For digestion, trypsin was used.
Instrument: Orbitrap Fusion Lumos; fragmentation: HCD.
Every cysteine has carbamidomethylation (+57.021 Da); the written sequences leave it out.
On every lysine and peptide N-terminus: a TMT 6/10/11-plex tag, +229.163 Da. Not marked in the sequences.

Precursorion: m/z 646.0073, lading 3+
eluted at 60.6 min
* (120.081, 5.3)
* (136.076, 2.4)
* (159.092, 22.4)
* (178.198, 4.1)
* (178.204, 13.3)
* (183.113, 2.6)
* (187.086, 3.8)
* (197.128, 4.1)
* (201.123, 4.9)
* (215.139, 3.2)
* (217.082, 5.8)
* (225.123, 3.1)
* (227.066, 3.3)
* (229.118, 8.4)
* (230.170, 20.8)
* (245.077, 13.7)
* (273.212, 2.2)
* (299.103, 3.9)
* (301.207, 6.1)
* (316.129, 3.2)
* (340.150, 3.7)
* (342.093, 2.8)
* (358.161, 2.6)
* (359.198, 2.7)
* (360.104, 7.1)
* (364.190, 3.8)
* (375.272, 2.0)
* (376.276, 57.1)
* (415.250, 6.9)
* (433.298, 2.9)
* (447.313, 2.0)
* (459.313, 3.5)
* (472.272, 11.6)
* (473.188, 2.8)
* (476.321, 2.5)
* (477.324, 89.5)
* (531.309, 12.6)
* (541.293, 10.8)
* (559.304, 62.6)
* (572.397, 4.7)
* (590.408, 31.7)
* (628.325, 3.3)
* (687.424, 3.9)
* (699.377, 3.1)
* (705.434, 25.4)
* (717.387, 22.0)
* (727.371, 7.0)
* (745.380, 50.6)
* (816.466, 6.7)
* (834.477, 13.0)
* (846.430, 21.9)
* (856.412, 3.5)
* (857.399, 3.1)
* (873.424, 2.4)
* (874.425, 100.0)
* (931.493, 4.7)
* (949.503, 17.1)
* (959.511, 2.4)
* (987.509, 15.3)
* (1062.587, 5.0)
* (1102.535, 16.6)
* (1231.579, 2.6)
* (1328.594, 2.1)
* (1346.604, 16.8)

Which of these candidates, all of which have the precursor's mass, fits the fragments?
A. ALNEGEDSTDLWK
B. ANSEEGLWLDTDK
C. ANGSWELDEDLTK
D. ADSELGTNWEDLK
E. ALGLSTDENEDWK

Choose C, ANGSWELDEDLTK. The matched b and y ions number 2 for A, 3 for B, 17 for C, 4 for D and 2 for E.

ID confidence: confident
Matched peaks: {"b6": 874.425, "y2": 477.324, "b4": 559.304, "y1": 376.276, "b5": 745.380, "y3": 590.408, "y4": 705.434, "imm(W)": 159.092, "a5": 717.387, "a6": 846.430, "tag ion": 230.170, "y6": 949.503, "b10": 1346.604, "b8": 1102.535, "b7": 987.509, "int DE": 245.077, "y5": 834.477, "a4": 531.309, "b3": 472.272, "b4-H2O": 541.293, "int LD": 229.118, "int DED": 360.104, "b5-H2O": 727.371, "b2": 415.250, "y5-H2O": 816.466, "b1": 301.207, "int DE-CO": 217.082, "y7": 1062.587, "int LD-CO": 201.123, "y3-H2O": 572.397, "y6-H2O": 931.493, "int LT-H2O": 197.128, "y4-H2O": 687.424, "int ELD-H2O": 340.150, "b6-H2O": 856.412, "y2-H2O": 459.313, "int DE-H2O": 227.066, "int LT": 215.139, "int WE": 316.129, "b6-NH3": 857.399, "int DED-H2O": 342.093, "int LDED": 473.188, "b9": 1231.579, "int ELD": 358.161, "a7": 959.511, "a1": 273.212, "b10-H2O": 1328.594}